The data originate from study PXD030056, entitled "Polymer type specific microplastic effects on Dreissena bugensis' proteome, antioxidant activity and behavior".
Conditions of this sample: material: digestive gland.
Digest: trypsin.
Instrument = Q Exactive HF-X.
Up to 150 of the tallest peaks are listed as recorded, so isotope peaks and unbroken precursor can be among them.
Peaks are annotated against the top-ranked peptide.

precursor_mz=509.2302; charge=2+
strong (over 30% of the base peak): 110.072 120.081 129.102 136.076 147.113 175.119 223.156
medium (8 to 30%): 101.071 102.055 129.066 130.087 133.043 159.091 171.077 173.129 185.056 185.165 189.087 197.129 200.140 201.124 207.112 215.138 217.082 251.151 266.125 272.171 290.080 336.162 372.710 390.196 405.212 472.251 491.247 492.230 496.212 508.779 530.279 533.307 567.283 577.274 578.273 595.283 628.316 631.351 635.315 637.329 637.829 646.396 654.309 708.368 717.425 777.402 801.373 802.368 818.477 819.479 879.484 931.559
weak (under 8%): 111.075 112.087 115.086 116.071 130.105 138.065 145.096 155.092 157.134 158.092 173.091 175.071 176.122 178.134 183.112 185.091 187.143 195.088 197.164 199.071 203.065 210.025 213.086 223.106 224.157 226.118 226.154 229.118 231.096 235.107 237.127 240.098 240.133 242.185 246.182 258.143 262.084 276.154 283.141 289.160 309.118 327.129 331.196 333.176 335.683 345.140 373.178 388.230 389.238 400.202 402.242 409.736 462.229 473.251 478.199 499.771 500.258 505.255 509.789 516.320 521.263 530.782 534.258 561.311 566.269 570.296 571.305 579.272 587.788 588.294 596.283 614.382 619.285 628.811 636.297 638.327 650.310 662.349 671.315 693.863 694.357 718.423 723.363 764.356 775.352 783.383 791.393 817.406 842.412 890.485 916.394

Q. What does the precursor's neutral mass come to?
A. 1016.446 Da; that is (m/z − 1.00728) times 2.

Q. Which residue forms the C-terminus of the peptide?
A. Lysine (K).

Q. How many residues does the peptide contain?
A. Its length is 9 residues.

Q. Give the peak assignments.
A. y1 147.113 | y2 276.154 | y3 333.176 | y4 390.196 | y5 491.247 | y6 654.309 | y7 801.373 | y8 916.394 | b2 217.082 | y1-H2O 129.102 | y1-NH3 130.087 | y2-H2O 258.143 | y4-NH3 373.178 | y6-H2O 636.297 | b2-H2O 199.071 | a2 189.087 | int. TGGE 345.140 | immonium E 102.055 | immonium F 120.081 | immonium Y 136.076 | y1-H2O iso1 130.105

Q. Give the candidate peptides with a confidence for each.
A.
#1 TDFYTGGEK | 0.99
Probable co-eluting peptide: HQETVITALKTER, 3+, precursor 509.28. Ions: y1 175.119 | b2 266.125 | y3 405.212 | b4 496.212 | y4 533.307 | b5 595.283 | b6 708.368 | y6 717.425 | y8 931.559